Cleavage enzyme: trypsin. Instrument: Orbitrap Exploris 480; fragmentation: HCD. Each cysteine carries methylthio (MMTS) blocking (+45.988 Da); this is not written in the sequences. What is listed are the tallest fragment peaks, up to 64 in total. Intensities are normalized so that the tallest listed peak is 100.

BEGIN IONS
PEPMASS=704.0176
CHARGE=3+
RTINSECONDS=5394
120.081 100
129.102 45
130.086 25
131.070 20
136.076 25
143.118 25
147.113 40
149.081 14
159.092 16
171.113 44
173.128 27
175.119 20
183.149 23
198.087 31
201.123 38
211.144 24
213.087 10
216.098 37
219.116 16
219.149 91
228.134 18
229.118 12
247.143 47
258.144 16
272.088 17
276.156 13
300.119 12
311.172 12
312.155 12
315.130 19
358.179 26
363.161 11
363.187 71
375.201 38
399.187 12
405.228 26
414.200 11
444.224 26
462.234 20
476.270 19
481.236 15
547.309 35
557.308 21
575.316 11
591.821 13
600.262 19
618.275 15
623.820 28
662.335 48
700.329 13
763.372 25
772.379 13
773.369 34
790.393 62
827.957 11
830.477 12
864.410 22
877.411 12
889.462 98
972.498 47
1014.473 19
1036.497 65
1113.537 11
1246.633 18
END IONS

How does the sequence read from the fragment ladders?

The precursor is at m/z 704.0176, its charge is 3+, and its neutral mass is 2109.031 Da.

y-ion ladder, read starting at the C-terminus, from H2O plus a proton (19.018):
y1 147.113: +128.095 = K
y2 276.156: +129.043 = E
y3 363.187: +87.031 = S
y4 476.270: +113.083 = L/I
y5 547.309: +71.039 = A
y6 662.335: +115.026 = D
y7 790.393: +128.058 = Q
y8 889.462: +99.069 = V
y9 1036.497: +147.035 = M(+15.99)
y11 1246.633: +210.136 = tentatively L/I + P, order unknown
Gap from the last y ion to MH+: 863.41 = a gap, not read here

b ions, from the N-terminus, starting at a proton (1.007):
b2 247.143: +246.136 = tentatively F + V, order unknown
b3 375.201: +128.058 = Q
b4 462.234: +87.033 = S
b5 575.316: +113.082 = L/I
b(n) 864.410: +289.094 = a gap, not read here

Reading, N- to C-terminus: {246.136}QSL{289.094}{210.136}M[+15.9949]VQDALSEK (unresolved stretches are given as masses). Each L may be isoleucine.

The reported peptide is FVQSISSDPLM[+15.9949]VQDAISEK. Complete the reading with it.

246.136 = FV (calculated 246.137)
289.094 = SSD (calculated 289.091)
210.136 = PL (calculated 210.137)
Its calculated mass is 2109.030 Da, and the precursor gives 2109.031.

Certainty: confident, 99%
Annotated peaks:
imm F 120.081
y(1)-H2O 129.102
y(1)-NH3 130.086
y(1) 147.113
int(SI-CO) 173.128
int(PL-CO) 183.149
int(QS-H2O) 198.087
int(SI) 201.123
int(PL) 211.144
int(DP) 213.087
int(QS) 216.098
a(2) 219.149
int(VQ) 228.134
b(2) 247.143
y(2)-H2O 258.144
y(2) 276.156
int(SDP) 300.119
int(QDA) 315.130
b(3)-NH3 358.179
y(3) 363.187
b(3) 375.201
int(VQDA) 414.200
b(4)-H2O 444.224
b(4) 462.234
y(4) 476.270
y(5) 547.309
b(5)-H2O 557.308
b(5) 575.316
y(11)-CH4SO++ 591.821
y(11)++ 623.820
y(6) 662.335
int(PLM[+15.9949]VQD) 700.329
y(7)-H2O 772.379
y(7)-NH3 773.369
y(7) 790.393
b(8) 864.410
y(8) 889.462
y(9)-CH4SO 972.498
y(9) 1036.497
y(11) 1246.633